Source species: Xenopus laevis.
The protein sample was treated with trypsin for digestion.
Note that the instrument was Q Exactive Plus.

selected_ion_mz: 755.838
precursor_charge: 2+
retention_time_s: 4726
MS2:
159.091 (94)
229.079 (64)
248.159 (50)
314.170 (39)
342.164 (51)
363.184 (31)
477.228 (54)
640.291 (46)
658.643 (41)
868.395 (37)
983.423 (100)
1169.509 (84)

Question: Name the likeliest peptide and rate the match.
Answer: (+42.01)-ADLWDDIYNDTK
Estimated confidence: high, 99%

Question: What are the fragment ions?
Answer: y8 (983.423), imm W (159.091), y9 (1169.509), b2 (229.079), y4 (477.228), b3 (342.164), y2 (248.159), y5 (640.291), a3 (314.170), y7 (868.395), y3 (363.184)

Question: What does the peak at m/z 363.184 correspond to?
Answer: The ion y3 gives the peak at m/z 363.184; it corresponds to the last 3 residues (DTK), charge 1+.